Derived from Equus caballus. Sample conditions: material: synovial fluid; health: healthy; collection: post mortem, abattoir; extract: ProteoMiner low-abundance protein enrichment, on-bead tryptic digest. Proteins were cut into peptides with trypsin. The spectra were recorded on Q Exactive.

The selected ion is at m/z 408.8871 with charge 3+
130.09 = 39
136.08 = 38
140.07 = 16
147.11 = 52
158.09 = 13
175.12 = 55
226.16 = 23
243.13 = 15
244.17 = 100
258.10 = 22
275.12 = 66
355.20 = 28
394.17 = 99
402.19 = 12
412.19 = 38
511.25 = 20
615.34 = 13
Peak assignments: 130.09 y1-NH3, 147.11 y1, 226.16 y2-H2O, 243.13 internal LE, 244.17 y2, 275.12 b2, 355.20 y3-H2O, 394.17 b3-H2O, 412.19 b3, 511.25 b4, 615.34 y5
Top hit: HHHVVLEEPK - 99%
Mods: none
Molecular formula: C55H85N17O15
Calculated mass: 1223.6411 Da
Error: -1.3 ppm
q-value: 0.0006
Residues whose order the peaks leave open: L6-E8